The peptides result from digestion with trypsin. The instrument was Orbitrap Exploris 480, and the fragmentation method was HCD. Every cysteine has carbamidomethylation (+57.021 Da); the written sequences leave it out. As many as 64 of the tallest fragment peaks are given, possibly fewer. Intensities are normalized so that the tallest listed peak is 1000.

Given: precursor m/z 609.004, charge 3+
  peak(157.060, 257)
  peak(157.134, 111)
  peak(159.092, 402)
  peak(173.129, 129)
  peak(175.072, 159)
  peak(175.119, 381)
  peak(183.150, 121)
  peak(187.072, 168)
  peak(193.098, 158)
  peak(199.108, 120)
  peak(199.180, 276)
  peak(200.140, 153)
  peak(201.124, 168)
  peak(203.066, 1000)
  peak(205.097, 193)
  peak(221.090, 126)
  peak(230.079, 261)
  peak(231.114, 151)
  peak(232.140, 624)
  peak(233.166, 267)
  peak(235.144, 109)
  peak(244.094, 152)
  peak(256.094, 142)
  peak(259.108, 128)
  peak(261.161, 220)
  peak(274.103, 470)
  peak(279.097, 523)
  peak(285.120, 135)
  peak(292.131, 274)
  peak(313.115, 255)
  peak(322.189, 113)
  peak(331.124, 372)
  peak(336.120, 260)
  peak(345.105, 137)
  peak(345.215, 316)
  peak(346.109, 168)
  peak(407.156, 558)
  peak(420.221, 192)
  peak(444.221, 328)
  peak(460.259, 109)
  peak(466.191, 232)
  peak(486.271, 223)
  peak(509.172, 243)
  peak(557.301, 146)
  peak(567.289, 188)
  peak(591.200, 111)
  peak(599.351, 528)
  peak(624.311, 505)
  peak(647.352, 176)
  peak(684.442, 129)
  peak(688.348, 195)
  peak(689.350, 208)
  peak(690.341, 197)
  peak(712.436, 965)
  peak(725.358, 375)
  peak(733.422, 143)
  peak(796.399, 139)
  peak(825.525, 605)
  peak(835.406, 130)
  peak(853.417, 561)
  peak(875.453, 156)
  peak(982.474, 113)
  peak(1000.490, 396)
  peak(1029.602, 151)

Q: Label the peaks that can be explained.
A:
175.119,y1
420.221,y4
567.289,y5
624.311,y6
725.358,y7
796.399,y8
853.417,y9
1000.490,y10
486.271,b4
599.351,b5
712.436,b6
825.525,b7
1029.602,b9
835.406,y9-H2O
982.474,y10-H2O
684.442,a6

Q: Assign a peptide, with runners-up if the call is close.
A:
- TRLDLIIFGATGFTGSR	99%

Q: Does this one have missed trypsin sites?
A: 1, namely after R2.

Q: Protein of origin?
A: Saccharopine dehydrogenase NADP binding domain-containing protein (A0A8R2LX90), residues 2 to 18.

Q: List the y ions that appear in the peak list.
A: y1, y4, y5, y6, y7, y8, y9 and y10.